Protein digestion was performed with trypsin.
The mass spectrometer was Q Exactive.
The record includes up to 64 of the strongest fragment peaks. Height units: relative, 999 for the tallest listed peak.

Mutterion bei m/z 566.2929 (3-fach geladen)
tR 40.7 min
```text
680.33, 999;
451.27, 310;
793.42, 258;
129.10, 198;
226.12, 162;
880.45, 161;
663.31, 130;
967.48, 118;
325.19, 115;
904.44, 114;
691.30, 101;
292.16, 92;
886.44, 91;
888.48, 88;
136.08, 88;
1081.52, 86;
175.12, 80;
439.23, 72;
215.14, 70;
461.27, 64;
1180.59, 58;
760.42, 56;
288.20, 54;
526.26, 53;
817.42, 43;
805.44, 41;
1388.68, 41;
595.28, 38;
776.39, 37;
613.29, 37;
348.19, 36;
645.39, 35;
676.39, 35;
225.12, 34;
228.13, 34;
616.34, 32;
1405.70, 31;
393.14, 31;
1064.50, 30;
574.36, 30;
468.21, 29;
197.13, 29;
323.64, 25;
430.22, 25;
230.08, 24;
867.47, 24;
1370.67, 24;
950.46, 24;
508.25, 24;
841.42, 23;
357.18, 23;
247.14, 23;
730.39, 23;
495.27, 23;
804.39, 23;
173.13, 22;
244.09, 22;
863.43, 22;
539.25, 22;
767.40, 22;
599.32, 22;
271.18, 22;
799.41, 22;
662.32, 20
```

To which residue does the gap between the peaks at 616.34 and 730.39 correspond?
Measured gap 114.05 versus residue mass 114.04: a match to asparagine (N).

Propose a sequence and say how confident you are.
YKPQVNSSINDYIR
Estimated confidence: 0.99

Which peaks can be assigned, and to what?
136.08 (immonium Y), 175.12 (y1), 226.12 (int. PQ), 228.13 (int. QV), 230.08 (int. ND), 271.18 (y2-NH3), 288.20 (y2), 292.16 (b2), 325.19 (int. PQV), 357.18 (b6-NH3^2), 393.14 (int. NDY), 439.23 (int. PQVN), 451.27 (y3), 526.26 (int. PQVNS), 599.32 (b5-NH3), 613.29 (int. PQVNSS), 616.34 (b5), 662.32 (y5-H2O), 663.31 (y5-NH3), 680.33 (y5), 730.39 (b6), 767.40 (y13^2), 776.39 (y6-NH3), 793.42 (y6), 799.41 (b7-H2O), 817.42 (b7), 863.43 (y7-NH3), 880.45 (y7), 886.44 (b8-H2O), 950.46 (y8-NH3), 967.48 (y8), 1064.50 (y9-NH3), 1081.52 (y9), 1180.59 (y10), 1388.68 (y12-NH3), 1405.70 (y12)